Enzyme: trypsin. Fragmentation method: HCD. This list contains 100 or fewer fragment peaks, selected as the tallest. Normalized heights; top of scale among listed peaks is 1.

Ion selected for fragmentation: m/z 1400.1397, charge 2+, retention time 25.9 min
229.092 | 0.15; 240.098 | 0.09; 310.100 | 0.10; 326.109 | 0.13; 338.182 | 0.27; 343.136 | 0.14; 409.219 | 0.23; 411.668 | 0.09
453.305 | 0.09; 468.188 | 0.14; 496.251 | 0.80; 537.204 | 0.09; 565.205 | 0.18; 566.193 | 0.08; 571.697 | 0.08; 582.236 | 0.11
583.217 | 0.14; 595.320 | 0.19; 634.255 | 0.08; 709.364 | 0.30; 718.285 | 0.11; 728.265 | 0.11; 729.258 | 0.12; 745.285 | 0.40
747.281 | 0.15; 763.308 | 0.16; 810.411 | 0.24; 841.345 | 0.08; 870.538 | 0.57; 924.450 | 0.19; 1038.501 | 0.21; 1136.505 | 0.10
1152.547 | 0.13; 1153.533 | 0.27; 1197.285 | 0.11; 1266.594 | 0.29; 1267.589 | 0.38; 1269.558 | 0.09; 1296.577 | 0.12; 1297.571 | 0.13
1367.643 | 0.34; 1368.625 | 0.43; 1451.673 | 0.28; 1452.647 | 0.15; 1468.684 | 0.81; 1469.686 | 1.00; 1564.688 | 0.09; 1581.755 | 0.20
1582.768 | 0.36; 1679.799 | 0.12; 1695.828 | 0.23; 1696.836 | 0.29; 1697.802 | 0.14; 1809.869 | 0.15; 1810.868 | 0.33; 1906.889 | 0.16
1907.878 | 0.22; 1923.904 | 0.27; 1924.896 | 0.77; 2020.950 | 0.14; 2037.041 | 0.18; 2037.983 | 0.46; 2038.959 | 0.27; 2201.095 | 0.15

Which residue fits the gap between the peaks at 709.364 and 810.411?
The separation is 101.047, consistent with threonine (T) at residue mass 101.048.

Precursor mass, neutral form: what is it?
(m/z − 1.00728) × 2 = 2798.265 Da.

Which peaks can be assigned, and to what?
338.182 y2 | 409.219 y3 | 496.251 y4 | 595.320 y5 | 709.364 y6 | 810.411 y7 | 924.450 y8 | 1038.501 y9 | 1152.547 y10 | 1266.594 y11 | 1367.643 y12 | 1468.684 y13 | 1581.755 y14 | 1695.828 y15 | 1809.869 y16 | 1923.904 y17 | 763.308 b6 | 1451.673 y13-NH3 | 1906.889 y17-NH3 | 240.098 b2-H2O | 468.188 b4-H2O | 582.236 b5-H2O | 583.217 b5-NH3 | 745.285 b6-H2O | 229.092 internal-NN | 343.136 internal-NNN | 1267.589 y11 iso1 | 1469.686 y13 iso1 | 1582.768 y14 iso1 | 1696.836 y15 iso1 | 1907.878 y17-NH3 iso1

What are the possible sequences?
EQNNNYLNNNITTNNNNTNVSAYR
Match confidence: 99%
Competing matches: none close

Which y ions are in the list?
y2, y3, y4, y5, y6, y7, y8, y9, y10, y11, y12, y13, y14, y15, y16 and y17.